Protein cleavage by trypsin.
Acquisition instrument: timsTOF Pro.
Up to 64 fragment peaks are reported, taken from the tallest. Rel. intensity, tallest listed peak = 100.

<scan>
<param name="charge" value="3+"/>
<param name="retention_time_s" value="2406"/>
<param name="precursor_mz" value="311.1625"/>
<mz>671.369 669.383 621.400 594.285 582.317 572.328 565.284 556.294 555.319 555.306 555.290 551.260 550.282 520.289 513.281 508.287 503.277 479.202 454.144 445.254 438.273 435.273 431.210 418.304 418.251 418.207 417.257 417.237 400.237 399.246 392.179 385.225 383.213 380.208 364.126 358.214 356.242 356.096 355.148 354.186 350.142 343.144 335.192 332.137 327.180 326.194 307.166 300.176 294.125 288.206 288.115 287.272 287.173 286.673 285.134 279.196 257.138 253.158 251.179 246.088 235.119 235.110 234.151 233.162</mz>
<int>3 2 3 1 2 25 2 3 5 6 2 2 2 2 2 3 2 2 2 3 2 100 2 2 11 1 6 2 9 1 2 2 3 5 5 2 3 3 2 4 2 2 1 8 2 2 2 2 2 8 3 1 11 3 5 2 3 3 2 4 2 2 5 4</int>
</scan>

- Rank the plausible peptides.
  FDPHFLR, good, 85%

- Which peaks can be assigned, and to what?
  235.110 is a2 | 235.119 is int. PH | 257.138 is int. HF-CO | 285.134 is int. HF | 286.673 is y4^2+ | 288.206 is y2 | 335.192 is y5^2+ | 418.251 is y3-NH3 | 435.273 is y3 | 479.202 is b4-H2O | 555.306 is y4-NH3 | 572.328 is y4 | 669.383 is y5

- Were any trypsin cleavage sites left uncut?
  No missed sites.

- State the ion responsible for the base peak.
  The signal at m/z 435.273 corresponds to y3, namely the last 3 residues (FLR), charge 1+.

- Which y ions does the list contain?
  y2, y3, y4 and y5.